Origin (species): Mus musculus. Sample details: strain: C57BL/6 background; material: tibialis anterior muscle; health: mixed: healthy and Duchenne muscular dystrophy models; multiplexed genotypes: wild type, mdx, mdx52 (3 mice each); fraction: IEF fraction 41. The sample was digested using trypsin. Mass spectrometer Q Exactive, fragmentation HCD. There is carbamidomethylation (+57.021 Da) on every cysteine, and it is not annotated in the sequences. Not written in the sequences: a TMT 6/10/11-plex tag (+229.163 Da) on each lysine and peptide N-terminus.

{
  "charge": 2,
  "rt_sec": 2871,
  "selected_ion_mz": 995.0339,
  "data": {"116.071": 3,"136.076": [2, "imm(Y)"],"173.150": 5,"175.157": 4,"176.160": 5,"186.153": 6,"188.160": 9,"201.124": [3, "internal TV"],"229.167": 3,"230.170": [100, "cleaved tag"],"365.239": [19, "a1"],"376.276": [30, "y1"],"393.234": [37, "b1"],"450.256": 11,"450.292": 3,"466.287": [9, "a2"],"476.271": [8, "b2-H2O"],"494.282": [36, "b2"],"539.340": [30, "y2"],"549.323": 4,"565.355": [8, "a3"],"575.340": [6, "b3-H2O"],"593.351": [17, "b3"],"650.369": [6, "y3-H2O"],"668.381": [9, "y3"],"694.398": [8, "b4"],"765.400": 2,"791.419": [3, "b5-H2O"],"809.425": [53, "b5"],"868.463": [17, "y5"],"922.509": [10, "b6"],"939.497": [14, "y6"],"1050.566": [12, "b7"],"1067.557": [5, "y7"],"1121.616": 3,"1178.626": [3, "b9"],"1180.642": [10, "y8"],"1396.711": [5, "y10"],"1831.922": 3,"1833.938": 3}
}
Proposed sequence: YTVTDLQAGE(me)EYK (strong, 90%)
Modified residues: methylation on E10; Chemical formula: C84[13C]8H143N17[15N]2O29; Theoretical neutral mass: 1988.0508 Da; Precursor error: +1.2 ppm; Intensity explained: 88%; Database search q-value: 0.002; Protein: Titin (Ttn, A2ASS6); Position in protein: 30102-30114; Protein's organism: Mus musculus; Residues the ladder does not order: none